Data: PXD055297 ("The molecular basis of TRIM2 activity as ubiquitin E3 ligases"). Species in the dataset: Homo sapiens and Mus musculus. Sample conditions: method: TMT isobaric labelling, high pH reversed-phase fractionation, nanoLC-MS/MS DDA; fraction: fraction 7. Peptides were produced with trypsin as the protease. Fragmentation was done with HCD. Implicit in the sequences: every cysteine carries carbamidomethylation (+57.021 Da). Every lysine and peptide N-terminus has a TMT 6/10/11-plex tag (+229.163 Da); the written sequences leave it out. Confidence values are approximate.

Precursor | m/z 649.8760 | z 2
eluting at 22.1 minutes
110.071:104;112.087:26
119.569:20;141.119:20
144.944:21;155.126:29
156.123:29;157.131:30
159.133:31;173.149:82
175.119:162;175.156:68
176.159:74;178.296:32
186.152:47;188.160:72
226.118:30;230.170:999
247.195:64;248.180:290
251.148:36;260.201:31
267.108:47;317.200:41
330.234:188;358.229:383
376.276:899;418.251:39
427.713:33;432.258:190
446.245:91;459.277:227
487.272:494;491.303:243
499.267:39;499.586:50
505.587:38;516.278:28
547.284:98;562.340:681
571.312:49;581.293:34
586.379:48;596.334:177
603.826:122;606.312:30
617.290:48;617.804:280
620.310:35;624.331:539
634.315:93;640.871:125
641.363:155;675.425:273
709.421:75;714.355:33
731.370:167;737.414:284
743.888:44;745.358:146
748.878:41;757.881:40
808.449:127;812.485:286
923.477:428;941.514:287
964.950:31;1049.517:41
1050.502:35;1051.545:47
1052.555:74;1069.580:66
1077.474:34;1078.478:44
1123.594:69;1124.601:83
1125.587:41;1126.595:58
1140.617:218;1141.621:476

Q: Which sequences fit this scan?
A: QEHIADK
Certainty: firm

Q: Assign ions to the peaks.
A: 110.071 = immonium H | 230.170 = cleaved tag | 267.108 = int. EH | 330.234 = a1 | 358.229 = b1 | 376.276 = y1 | 459.277 = a2 | 487.272 = b2 | 491.303 = y2 | 562.340 = y3 | 596.334 = a3 | 624.331 = b3 | 640.871 = precursor-H2O++ | 641.363 = precursor-NH3++ | 675.425 = y4 | 709.421 = a4 | 737.414 = b4 | 808.449 = b5 | 812.485 = y5 | 923.477 = b6

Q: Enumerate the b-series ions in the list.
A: b1, b2, b3, b4, b5 and b6.